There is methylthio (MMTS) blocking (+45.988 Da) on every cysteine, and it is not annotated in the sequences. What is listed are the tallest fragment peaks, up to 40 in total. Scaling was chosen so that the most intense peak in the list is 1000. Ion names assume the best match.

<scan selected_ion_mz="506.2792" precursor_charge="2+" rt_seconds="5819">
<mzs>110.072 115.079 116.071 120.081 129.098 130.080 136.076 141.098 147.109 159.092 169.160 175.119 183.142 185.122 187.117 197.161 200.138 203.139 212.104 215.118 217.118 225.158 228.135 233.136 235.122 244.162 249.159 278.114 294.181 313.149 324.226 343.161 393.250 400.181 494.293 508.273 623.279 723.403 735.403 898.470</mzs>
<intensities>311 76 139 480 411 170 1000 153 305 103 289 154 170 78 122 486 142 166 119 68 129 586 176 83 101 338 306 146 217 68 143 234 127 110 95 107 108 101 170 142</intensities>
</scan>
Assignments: y(2) (294.181) | y(3) (393.250) | y(4) (508.273) | y(6) (735.403) | y(7) (898.470) | a(2) (249.159) | int(NID) (343.161) | F immonium (120.081) | Y immonium (136.076)
Peptide matches: {"IYNIDVFK": "secure, 99%"}
Formula: C49H74N10O13; Monoisotopic mass: 1010.5437 Da; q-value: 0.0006; Neutral mass: 1010.544 Da; Order taken from the database: N3-I4, F7-K8

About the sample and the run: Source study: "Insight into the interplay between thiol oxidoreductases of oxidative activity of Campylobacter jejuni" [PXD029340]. Organism of origin: Campylobacter jejuni subsp. jejuni 81116. The peptides result from digestion with trypsin. Instrument = Q Exactive.